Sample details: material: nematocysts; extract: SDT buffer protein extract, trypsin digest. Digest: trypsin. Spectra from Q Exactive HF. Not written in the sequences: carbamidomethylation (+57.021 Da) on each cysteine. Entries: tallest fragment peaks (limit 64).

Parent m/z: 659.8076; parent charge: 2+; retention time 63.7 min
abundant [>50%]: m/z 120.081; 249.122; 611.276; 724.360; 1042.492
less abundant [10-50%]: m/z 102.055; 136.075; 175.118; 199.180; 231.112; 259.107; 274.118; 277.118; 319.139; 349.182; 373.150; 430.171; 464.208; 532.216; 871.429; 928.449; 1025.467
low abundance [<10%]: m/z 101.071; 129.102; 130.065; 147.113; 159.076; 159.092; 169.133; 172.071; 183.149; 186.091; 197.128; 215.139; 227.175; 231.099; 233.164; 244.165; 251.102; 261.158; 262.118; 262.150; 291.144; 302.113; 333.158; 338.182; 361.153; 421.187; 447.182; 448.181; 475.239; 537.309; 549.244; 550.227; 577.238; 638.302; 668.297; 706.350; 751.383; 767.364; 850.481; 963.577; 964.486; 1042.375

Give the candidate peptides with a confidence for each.
EFNGFLFDSSR
Certainty: confident

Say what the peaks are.
724.360 is y6, 611.276 is y5, 1042.492 is y9, 249.122 is a2, 120.081 is F immonium, 430.171 is b4-H2O, 349.182 is y3, 928.449 is y8, 871.429 is y7, 464.208 is y4, 373.150 is b3-H2O, 319.139 is int FNG, 259.107 is b2-H2O, 175.118 is y1, 102.055 is a1, 277.118 is b2, 1025.467 is y9-NH3, 172.071 is int NG, 233.164 is int FL-CO, 577.238 is b5-H2O, 448.181 is b4, 262.150 is y2, 706.350 is y6-H2O, 262.118 is int FN, 261.158 is int FL, 447.182 is y4-NH3

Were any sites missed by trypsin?
No.